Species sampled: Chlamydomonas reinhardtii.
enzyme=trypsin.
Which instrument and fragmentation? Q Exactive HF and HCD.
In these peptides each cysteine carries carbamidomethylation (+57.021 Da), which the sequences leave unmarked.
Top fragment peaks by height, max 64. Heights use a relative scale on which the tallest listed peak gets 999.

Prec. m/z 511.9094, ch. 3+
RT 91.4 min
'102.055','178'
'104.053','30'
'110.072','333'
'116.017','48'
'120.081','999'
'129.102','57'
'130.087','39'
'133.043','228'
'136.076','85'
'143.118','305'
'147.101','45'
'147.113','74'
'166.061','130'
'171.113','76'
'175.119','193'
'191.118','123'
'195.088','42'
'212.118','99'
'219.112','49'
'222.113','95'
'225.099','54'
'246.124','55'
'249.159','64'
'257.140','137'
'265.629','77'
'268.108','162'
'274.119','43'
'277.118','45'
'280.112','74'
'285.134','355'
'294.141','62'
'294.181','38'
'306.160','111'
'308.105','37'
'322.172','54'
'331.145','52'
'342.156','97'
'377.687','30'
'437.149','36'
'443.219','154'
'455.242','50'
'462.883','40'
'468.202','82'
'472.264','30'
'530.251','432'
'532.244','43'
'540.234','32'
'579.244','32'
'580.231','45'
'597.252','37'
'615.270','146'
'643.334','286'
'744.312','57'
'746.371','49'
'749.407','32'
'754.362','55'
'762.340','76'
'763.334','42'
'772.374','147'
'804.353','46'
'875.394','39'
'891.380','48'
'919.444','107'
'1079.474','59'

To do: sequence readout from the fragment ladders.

The uncharged mass of the precursor at m/z 511.9094 (3+) is 1532.706 Da.

Reading the y ions from the C-terminus, with water plus a proton (19.018) as the start:
y1 175.119: +156.101 = R
y2 306.160: +131.041 = M
y3 443.219: +137.059 = H
y4 530.251: +87.032 = S
y5 643.334: +113.083 = L/I
y6 772.374: +129.040 = E
y7 919.444: +147.070 = F
y8 1079.474: +160.030 = C(+57.02)
The whole peptide (MH+) lies 454.24 above the last y ion, matching a gap, not read here

b ions, from the N-terminus, starting at a proton (1.007):
b2 285.134: +284.127 = maybe F + H; order not shown
b3 342.156: +57.022 = G
b4 455.242: +113.086 = L/I
b5 615.270: +160.028 = C(+57.02)
b6 762.340: +147.070 = F
b7 891.380: +129.040 = E

Together the steps give [284.127]GLCFELSHMR, with each open stretch written as its mass. Mass does not tell L from I, so L stands for either.

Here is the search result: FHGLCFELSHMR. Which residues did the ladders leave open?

FH weighs 284.127, for the gap of 284.127.
The whole peptide comes to 1532.702 Da, against 1532.706 measured.

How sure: 0.99
Assigned peaks:
| m/z | ion |
|---|---|
| 120.081 | immonium F |
| 530.251 | y4 |
| 285.134 | b2 |
| 110.072 | immonium H |
| 143.118 | internal GL-CO |
| 643.334 | y5 |
| 133.043 | immonium C(cam) |
| 175.119 | y1 |
| 102.055 | immonium E |
| 443.219 | y3 |
| 772.374 | y6 |
| 615.270 | b5 |
| 257.140 | a2 |
| 306.160 | y2 |
| 919.444 | y7 |
| 342.156 | b3 |
| 222.113 | y3++ |
| 468.202 | internal HGLC |
| 265.629 | y4++ |
| 762.340 | b6 |
| 171.113 | internal GL |
| 280.112 | internal CF-CO |
| 1079.474 | y8 |
| 754.362 | y6-H2O |
| 225.099 | internal SH |
| 322.172 | y5++ |
| 331.145 | internal GLC |
| 455.242 | b4 |
| 891.380 | b7 |
| 277.118 | internal FE |
| 195.088 | internal HG |
| 462.883 | y11+++ |
| 308.105 | internal CF |
| 437.149 | internal CFE |
| 377.687 | y6-H2O++ |
| 104.053 | immonium M |